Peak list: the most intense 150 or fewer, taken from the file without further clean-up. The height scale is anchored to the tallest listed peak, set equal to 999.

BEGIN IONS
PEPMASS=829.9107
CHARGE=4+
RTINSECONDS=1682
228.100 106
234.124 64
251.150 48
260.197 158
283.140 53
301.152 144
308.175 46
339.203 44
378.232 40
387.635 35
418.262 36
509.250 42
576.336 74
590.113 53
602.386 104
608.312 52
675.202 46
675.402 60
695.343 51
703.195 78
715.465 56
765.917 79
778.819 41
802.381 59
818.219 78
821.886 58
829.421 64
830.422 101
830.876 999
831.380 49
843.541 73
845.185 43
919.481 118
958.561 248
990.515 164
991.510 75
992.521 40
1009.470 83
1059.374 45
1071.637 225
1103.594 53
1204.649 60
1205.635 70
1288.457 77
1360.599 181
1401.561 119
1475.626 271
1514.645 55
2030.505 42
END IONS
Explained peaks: 418.262 y4, 576.336 y6, 675.402 y7, 919.481 y9, 990.515 y10, 1103.594 y11, 1204.649 y12, 308.175 b2, 509.250 b4, 608.312 b5, 695.343 b6, 1009.470 b10-18, 283.140 int(SNV-18), 301.152 int(SNV), 339.203 int(PQL), 991.510 y10 iso1, 992.521 y10 iso2
ID: H(+57.02)LSNVSSTGSIDM(+15.99)VDSPQLATLADEVSASLAK
Chance of being right: 0.25
Also possible: (+57.02)-HLSNVSSTGSIDM(+15.99)VDSPQLATLADEVSASLAK (confidence 0.10)
These differ only in where the modification sits.
Precursor neutral mass: 3315.614 Da

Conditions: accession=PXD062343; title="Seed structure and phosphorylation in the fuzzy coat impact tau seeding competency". The biological source of the sample is Homo sapiens. In vitro kinase reaction (2.5 h, 30 °C); SDS-PAGE band excised, reduced, alkylated, in-gel trypsin digest; nano C18 LC (30 min gradient) on Orbitrap Exploris 480, DDA with HCD; phosphosite search with Proteome Discoverer. Proteolytic enzyme: trypsin. Tandem mass spectra were obtained on Orbitrap Exploris 480 by means of HCD fragmentation.